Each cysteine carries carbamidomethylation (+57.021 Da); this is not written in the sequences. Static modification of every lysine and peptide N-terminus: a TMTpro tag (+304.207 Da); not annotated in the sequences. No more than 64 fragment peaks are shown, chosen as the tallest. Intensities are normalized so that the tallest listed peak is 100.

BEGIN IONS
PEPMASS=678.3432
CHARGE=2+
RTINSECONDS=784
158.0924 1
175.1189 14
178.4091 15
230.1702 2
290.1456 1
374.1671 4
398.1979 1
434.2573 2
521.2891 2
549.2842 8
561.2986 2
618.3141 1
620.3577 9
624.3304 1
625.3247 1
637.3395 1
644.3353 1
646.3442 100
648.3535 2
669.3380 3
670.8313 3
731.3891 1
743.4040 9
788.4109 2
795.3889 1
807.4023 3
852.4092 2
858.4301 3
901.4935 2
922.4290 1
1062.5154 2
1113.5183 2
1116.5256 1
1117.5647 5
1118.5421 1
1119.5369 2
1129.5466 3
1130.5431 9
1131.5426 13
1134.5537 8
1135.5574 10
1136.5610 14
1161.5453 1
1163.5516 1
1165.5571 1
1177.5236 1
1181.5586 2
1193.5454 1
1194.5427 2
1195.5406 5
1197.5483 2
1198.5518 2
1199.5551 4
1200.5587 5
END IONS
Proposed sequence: EDVM[Oxidation]GITDR (0.99)
Molecular formula: C49[13C]7H95N13[15N]2O21S; Theoretical neutral mass: 1354.6723 Da; Precursor mass error: -0.3 ppm; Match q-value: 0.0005; Protein: E3 ubiquitin-protein ligase TRIM4 (TRIM4, Q9C037); Organism: Homo sapiens; Observed mass: 1354.672 Da
Annotated peaks: p-CH4SO++ (646.3442), y1 (175.1189), y7-CH4SO (743.4040), a3 (620.3577), b2 (549.2842), b8-CH4SO (1117.5647), y3-NH3 (374.1671), p-H2O++ (669.3380), y7 (807.4023), y8-CH4SO (858.4301), b3 (648.3535), b5 (852.4092), b5-CH4SO (788.4109), b1 (434.2573), b6-CH4SO (901.4935), y5 (561.2986), a2 (521.2891), b8 (1181.5586), y6-CH4SO (644.3353), y2 (290.1456), b4-CH4SO (731.3891), y1-NH3 (158.0924), b4 (795.3889), b8-H2O (1163.5516), y8 (922.4290)

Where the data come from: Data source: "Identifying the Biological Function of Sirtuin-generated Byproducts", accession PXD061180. The origin of the sample is Homo sapiens. Conditions of this sample: strain: HCT116; material: cell lysate; extract: soluble fraction after 48-58 °C heat gradient; multiplexed treatments: water control, O-acetyl-ADP-ribose, ADP-ribose, nicotinamide, NAD, AMP (1 mM each). Protease: trypsin. Mass spectrometer: Orbitrap Fusion Lumos. Fragmentation method: HCD.